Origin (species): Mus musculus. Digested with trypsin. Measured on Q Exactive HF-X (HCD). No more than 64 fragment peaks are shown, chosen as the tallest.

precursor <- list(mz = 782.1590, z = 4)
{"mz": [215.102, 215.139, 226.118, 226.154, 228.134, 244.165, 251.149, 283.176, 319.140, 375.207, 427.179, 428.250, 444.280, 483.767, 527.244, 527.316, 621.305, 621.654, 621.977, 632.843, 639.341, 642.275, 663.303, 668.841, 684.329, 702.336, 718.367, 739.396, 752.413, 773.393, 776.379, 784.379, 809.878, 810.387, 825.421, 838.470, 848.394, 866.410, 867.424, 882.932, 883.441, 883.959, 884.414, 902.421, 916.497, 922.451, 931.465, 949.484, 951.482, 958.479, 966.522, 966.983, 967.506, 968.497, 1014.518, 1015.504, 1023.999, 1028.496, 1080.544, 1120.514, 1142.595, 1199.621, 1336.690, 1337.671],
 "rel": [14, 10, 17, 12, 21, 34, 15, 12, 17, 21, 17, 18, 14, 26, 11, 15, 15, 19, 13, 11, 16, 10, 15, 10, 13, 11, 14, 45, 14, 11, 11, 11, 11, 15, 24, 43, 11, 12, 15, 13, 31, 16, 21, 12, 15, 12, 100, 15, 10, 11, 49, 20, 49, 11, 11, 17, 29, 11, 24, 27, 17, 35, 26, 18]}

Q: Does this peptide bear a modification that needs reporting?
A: No, none to report.

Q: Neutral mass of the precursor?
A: Multiplying (m/z − 1.00728) by 4 gives a neutral mass of 3124.607 Da.

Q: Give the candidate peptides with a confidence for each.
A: {"VDIKAPDVQLNAPDVDVHGPEWNLKMPK": 0.99}

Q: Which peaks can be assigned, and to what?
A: {"215.102": "b2", "226.154": "y2-H2O", "228.134": "int. VQ", "244.165": "y2", "375.207": "y3", "427.179": "int. PDVD", "428.250": "int. DIKA", "483.767": "b9^2", "527.316": "b5", "621.305": "y16^3", "632.843": "b12^2", "663.303": "int. PDVDVH", "668.841": "y11^2", "718.367": "y12^2", "739.396": "b7", "825.421": "y14^2", "838.470": "b8", "882.932": "y15^2", "916.497": "y7", "922.451": "y16-H2O^2", "931.465": "y16^2", "949.484": "b9-NH3", "958.479": "y17-NH3^2", "966.522": "b9", "966.983": "y17^2", "1015.504": "y18-NH3^2", "1023.999": "y18^2", "1080.544": "y19^2", "1142.595": "y9", "1199.621": "y10", "1336.690": "y11"}

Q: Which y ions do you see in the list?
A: y2, y3, y7, y9, y10, y11, y12, y14, y15, y16, y17, y18 and y19.

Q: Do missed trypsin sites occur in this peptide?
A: Count: 2. Location: after K4 and K25.

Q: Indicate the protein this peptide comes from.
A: AHNAK nucleoprotein (Ahnak, E9Q616), residues 3177 to 3204.

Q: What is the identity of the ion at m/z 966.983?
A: The ion y17^2 gives the peak at m/z 966.983; it corresponds to the last 17 residues (APDVDVHGPEWNLKMPK), charge 2+.